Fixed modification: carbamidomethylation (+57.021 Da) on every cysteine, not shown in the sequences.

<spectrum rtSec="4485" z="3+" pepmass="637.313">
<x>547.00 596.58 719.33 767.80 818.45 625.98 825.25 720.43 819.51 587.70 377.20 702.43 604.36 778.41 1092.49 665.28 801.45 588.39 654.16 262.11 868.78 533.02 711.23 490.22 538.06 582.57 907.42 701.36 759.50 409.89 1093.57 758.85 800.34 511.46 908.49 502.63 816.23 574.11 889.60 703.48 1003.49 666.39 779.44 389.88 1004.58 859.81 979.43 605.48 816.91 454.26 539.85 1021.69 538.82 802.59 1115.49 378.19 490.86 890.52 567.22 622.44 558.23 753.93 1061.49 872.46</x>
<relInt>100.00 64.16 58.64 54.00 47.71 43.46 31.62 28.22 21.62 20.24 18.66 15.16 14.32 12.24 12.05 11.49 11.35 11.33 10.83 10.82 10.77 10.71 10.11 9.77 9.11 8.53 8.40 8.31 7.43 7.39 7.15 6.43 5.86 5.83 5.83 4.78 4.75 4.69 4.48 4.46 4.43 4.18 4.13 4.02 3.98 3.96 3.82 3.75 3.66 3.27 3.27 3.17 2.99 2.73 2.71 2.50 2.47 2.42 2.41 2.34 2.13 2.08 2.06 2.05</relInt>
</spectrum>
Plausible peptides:
1) HEGLDIIENAVDNLDSR	0.99
Backbone bonds with an ion: 11 of 16 | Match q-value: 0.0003 | Protein's organism: Rattus norvegicus | Neutral mass: 1908.917 Da | Order not shown by the fragments: H1-I6
Peak identities:
262.11  y2
377.20  y3
378.19  y3 M+1
389.88  b7²⁺
454.26  b8²⁺
490.22  y4
511.46  b9²⁺
547.00  b10²⁺
596.58  b11²⁺
604.36  y5
605.48  y5 M+1
654.16  b12²⁺
665.28  b6
666.39  b6 M+1
701.36  y6-H2O
711.23  b13²⁺
719.33  y6
720.43  y6 M+1
767.80  b14²⁺
778.41  b7
779.44  b7 M+1
800.34  y7-H2O
801.45  y7-NH3
802.59  y7-NH3 M+1
818.45  y7
819.51  y7 M+1
825.25  b15²⁺
868.78  b16²⁺
907.42  b8
908.49  b8 M+1
1092.49  b10
1093.57  b10 M+1
1115.49  y10-NH3

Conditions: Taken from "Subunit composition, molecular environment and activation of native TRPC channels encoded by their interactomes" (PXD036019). Species in the dataset: Mus musculus and Rattus norvegicus. Recorded for this sample: material: brain plasma membrane-enriched fraction; extract: solubilised in ComplexioLyte CL-91. The peptides result from digestion with trypsin. MS2 resolution: low (0.5 m/z tolerance).